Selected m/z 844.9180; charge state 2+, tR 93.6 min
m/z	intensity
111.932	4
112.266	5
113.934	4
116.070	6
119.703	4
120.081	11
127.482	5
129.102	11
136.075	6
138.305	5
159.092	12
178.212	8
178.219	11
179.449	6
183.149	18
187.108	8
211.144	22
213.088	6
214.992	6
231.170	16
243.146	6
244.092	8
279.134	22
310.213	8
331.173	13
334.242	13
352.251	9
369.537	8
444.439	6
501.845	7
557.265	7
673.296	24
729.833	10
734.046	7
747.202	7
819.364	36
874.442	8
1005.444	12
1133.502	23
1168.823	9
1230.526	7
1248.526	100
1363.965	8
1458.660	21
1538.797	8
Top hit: SSRPEFDWQDPLVL
Confidence: 99%
Formula: C77H113N19O24
Theoretical neutral mass: 1687.8206 Da
Intensity explained: 63%
From protein: Glutaryl-CoA dehydrogenase, mitochondrial (GCDH, Q92947)
Species: Homo sapiens
Peak assignments: F immonium 120.081; W immonium 159.092; PL-CO internal 183.149; PL internal 211.144; DP internal 213.088; y2 231.170; QD internal 244.092; PLV internal 310.213; b3 331.173; b5 557.265; b11++ 673.296; b12++ 729.833; b7 819.364; b8 1005.444; b9 1133.502; b10-H2O 1230.526; b10 1248.526; b12 1458.660

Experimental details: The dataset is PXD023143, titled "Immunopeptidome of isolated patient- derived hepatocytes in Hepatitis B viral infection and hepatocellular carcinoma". The material is from Homo sapiens. Conditions of this sample: extract: HLA-I bound peptides (immunoprecipitation). Protease: none. Mass spectrometer: Orbitrap Fusion Lumos. Fragmentation method: HCD.